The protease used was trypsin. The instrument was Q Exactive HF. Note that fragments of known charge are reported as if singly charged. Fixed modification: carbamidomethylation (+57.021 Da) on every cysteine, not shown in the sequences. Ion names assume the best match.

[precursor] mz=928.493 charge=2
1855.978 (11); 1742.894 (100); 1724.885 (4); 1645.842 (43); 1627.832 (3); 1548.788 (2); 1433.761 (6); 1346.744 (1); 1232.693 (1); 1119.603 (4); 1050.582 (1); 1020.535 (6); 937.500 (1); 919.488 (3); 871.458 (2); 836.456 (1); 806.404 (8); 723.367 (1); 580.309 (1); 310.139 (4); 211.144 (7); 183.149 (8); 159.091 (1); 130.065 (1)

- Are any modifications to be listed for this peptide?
  Yes; deamidation on N4.

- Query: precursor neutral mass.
  From (m/z − 1.00728) × 2 we get 1854.971 Da.

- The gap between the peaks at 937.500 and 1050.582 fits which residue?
  Spacing 113.082 -> leucine or isoleucine (L/I), residue mass 113.084.

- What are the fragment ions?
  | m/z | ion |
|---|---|
| 183.149 | a2 |
| 211.144 | b2 |
| 310.139 | internal PPN(+0.98) |
| 580.309 | y4 |
| 806.404 | y6 |
| 836.456 | b8 |
| 919.488 | y7 |
| 937.500 | b9 |
| 1020.535 | y8 |
| 1050.582 | b10 |
| 1119.603 | y9 |
| 1232.693 | y10 |
| 1433.761 | y12 |
| 1548.788 | y13 |
| 1627.832 | y14-H2O |
| 1645.842 | y14 |
| 1724.885 | y15-H2O |
| 1742.894 | y15 |
| 1855.978 | precursor |

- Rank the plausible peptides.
  IPPN(+0.98)SNLVTIPEEIYR
Conf.: high, 99%